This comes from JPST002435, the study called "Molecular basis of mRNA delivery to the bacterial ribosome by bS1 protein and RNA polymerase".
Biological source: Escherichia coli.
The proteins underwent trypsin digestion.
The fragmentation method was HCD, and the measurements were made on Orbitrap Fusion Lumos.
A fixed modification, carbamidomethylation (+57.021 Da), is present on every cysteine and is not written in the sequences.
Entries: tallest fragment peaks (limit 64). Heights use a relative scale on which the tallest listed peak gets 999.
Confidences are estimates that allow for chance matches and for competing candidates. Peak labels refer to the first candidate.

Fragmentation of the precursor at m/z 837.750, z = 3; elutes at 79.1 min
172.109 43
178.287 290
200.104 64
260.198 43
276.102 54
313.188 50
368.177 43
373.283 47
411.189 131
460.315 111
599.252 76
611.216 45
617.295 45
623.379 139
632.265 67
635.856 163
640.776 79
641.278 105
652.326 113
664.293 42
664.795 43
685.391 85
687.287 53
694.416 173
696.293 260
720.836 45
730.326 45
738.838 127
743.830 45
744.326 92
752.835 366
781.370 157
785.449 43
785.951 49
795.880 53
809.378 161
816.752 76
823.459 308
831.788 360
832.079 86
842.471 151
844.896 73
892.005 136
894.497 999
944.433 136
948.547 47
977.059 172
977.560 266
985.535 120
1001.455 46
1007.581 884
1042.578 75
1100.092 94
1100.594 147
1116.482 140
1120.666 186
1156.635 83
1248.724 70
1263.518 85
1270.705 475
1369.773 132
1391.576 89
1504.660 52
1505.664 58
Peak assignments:
y2 +LK 260.198
y3 +L 373.283
y4 +S 460.315
y5 +Y 623.379
y6 +A 694.416
y7 +E 823.459
y8 +A 894.497
y9 +I 1007.581
y10 +L 1120.666
y11 +Q 1248.724
b3 +MVH 368.177
b6 +NGI 652.326
b7 +E 781.370
b8 +Y 944.433
b9 +G 1001.455
b10 +D 1116.482
b11 +M[+15.9949] 1263.518
b11(2+) 632.265
b12 +Q 1391.576
b12(2+) 696.293
b13 +L 1504.660
b13(2+) 752.835
b14(2+) +I 809.378
b15(2+) +A 844.896
b12-18(2+) 687.287
b13-18(2+) 743.830
b13-17(2+) 744.326
prec-17(3+) 832.079
internal M[+15.9949]Q 276.102
b13 13C 1505.664
Matches:
  MVHNGIEYGDM[+15.9949]QLIAEAYSLLK (99%)
Calculated mass: 2510.2185 Da
Explained intensity: 56%
Bond coverage: 16 of 21
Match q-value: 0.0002
Protein match: 6-phosphogluconate dehydrogenase, decarboxylating (gnd, P00350)
Residues: 184-205
Precursor neutral mass: 2510.228 Da